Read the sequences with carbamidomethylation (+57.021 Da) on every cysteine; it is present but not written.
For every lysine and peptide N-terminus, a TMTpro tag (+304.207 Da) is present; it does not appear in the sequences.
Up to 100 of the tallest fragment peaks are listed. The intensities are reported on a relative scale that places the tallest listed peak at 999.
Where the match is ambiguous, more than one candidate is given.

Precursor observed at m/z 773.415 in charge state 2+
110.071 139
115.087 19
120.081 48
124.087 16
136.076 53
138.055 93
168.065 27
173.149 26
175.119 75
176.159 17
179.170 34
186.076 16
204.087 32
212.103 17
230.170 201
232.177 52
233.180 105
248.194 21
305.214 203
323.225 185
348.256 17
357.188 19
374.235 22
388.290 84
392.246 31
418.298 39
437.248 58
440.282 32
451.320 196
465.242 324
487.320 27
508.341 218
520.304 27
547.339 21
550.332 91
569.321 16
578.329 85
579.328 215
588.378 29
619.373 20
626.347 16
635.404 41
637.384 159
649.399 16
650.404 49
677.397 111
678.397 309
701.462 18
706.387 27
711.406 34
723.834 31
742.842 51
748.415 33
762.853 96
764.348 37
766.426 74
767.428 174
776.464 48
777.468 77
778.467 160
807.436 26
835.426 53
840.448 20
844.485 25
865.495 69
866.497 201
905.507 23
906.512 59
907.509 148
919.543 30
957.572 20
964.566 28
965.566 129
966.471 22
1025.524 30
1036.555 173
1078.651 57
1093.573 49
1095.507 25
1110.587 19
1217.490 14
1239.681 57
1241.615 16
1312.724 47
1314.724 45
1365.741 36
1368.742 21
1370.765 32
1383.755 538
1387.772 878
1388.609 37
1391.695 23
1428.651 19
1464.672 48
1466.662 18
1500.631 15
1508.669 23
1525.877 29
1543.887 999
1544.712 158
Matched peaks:
* 451.320 = y1
* 711.406 = y3
* 840.448 = y4
* 392.246 = b1
* 520.304 = b2
* 706.387 = b3
* 835.426 = b4
* 966.471 = b5
* 1095.507 = b6
* 678.397 = a3
* 807.436 = a4
* 305.214 = cleaved tag
Potential peptides:
1. SQWEMEK, probability 90%
PTMs: only the fixed ones; Monoisotopic mass: 1544.8154 Da; Intensity explained: 11%; Cleavages seen: 6 of 6; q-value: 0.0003; Measured neutral mass: 1544.815 Da; Stretches of unproven order: none

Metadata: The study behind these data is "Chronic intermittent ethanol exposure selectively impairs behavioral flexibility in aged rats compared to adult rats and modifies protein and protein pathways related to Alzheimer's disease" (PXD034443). Sample organism: Rattus norvegicus. Experimental condition: material: hippocampus; time: young adult (8 weeks old at start); tmt mix: ethanol gavage and water gavage rats; fraction: 24. The peptides come from proteins digested with trypsin. Instrument used: Q Exactive HF.